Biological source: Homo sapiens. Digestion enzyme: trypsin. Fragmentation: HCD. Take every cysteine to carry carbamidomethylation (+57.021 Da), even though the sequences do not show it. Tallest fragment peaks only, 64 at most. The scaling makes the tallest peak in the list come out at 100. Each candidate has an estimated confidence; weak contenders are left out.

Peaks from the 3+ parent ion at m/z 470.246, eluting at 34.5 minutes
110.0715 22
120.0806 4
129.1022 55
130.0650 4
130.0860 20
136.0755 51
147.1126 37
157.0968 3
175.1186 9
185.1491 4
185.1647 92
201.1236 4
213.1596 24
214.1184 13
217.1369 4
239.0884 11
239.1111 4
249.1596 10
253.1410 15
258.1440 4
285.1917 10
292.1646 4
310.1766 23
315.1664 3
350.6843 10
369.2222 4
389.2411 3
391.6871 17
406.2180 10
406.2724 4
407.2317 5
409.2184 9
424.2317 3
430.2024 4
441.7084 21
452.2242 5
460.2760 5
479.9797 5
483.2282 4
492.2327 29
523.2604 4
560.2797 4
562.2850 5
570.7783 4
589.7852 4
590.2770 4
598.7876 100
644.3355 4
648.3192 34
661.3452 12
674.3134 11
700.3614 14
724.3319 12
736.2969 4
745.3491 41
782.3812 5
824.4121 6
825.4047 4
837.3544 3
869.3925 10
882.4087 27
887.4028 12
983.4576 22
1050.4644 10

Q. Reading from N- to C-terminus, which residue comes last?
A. Lysine [K].

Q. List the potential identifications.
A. IVGGVTHANSYYK (0.99)

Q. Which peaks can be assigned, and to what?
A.
- 110.0715: imm(H)
- 129.1022: y1-H2O
- 130.0860: y1-NH3
- 136.0755: imm(Y)
- 147.1126: y1
- 157.0968: VG internal
- 185.1647: a2
- 201.1236: VT internal
- 213.1596: b2
- 214.1184: VGG internal
- 258.1440: GVT internal
- 292.1646: y2-H2O
- 310.1766: y2
- 315.1664: GGVT internal
- 409.2184: VTHA internal
- 441.7084: y7²⁺
- 483.2282: y8-H2O²⁺
- 492.2327: y8²⁺
- 589.7852: y11-H2O²⁺
- 590.2770: y11-NH3²⁺
- 598.7876: y11²⁺
- 648.3192: y12²⁺
- 674.3134: y5
- 745.3491: y6
- 882.4087: y7
- 983.4576: y8

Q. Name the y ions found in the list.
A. y1, y2, y5, y6, y7, y8, y11 and y12.

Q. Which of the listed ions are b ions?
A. b2.

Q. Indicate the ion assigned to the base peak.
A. At m/z 598.7876: y11²⁺, corresponding to the last 11 residues (GGVTHANSYYK), charge 2+.